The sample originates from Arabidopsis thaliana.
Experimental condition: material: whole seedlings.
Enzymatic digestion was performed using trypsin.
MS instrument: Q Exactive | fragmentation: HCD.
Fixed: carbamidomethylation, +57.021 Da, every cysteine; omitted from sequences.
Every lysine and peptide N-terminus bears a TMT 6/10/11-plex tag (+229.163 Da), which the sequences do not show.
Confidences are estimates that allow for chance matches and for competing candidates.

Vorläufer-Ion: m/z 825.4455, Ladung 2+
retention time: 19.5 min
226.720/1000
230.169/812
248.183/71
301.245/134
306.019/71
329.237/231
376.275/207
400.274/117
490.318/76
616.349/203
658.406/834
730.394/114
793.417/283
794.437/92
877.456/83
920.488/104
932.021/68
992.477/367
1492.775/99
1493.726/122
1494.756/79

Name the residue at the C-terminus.
Lysine (K)

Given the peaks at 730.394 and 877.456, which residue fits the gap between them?
The gap equals 147.062 and corresponds to phenylalanine (F), which has a residue mass of 147.068.

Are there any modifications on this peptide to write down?
No, nothing to report.

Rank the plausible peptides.
1. VATDNFDPANK, 99%

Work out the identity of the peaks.
230.169: tag ion, 301.245: a1, 329.237: b1, 376.275: y1, 400.274: b2, 490.318: y2, 616.349: b4, 658.406: y4, 730.394: b5, 877.456: b6, 920.488: y6, 992.477: b7